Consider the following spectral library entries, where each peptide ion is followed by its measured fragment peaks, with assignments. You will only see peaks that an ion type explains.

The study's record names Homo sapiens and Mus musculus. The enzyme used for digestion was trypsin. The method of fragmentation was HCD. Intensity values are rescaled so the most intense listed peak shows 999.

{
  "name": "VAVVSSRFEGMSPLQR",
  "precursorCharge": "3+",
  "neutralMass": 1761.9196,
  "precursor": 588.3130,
  "peaks": {"120.080": [131, "immonium F"],"143.118": [427, "a2"],"171.113": [574, "b2"],"171.149": [123, "internal VV-CO"],"175.118": [121, "y1"],"185.093": [18, "internal SP"],"187.107": [21, "internal VS"],"199.144": [49, "internal VV"],"270.181": [161, "b3"],"513.313": [92, "y4"],"600.347": [81, "y5"],"610.812": [19, "y10^2"],"654.327": [95, "y11^2"],"688.842": [29, "y12-H2O^2"],"689.335": [44, "y12-NH3^2"],"697.845": [793, "y12^2"],"731.380": [20, "y6"],"747.379": [999, "y13^2"],"787.913": [33, "y14-H2O^2"],"788.407": [166, "y7"],"796.913": [994, "y14^2"],"829.457": [59, "b8-NH3"],"832.432": [618, "y15^2"],"917.449": [41, "y8"],"1032.550": [27, "b10"],"1064.517": [59, "y9"]}
}
Posterior probability: 0.99

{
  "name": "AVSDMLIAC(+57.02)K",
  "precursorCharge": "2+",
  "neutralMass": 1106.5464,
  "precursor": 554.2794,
  "peaks": {"129.102": [563, "y1-H2O"],"130.086": [260, "y1-NH3"],"143.118": [999, "a2"],"147.113": [364, "y1"],"171.112": [325, "b2"],"240.134": [68, "b3-H2O"],"258.145": [111, "b3"],"307.143": [231, "y2"],"334.106": [78, "internal SDM"],"378.180": [254, "y3"],"447.191": [81, "internal SDML"],"491.265": [178, "y4"],"604.349": [88, "y5"],"735.391": [159, "y6"],"850.422": [92, "y7"],"937.447": [599, "y8"]}
}
Posterior probability: 0.99

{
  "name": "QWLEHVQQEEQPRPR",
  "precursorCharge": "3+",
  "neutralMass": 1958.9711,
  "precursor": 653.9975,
  "peaks": {"110.071": [133, "immonium H"],"112.087": [31, "immonium R-NH3"],"175.119": [72, "y1"],"287.150": [66, "a2"],"297.133": [38, "b2-H2O"],"315.144": [32, "b2"],"327.196": [28, "y5^2"],"383.207": [26, "y6-NH3^2"],"391.717": [47, "y6^2"],"508.300": [30, "y4-NH3"],"549.283": [36, "y13^3"],"575.785": [31, "y9-NH3^2"],"584.294": [150, "y9^2"],"633.834": [137, "y10^2"],"647.994": [549, "precursor-H2O^3"],"648.325": [999, "precursor-NH3^3"],"677.306": [43, "b5-NH3"],"702.362": [221, "y11^2"],"758.365": [29, "y12-NH3^2"],"766.881": [251, "y12^2"],"823.422": [350, "y13^2"],"904.424": [36, "b7-NH3"],"916.455": [59, "y14^2"],"1150.559": [27, "y9-NH3"]}
}
Posterior probability: 0.99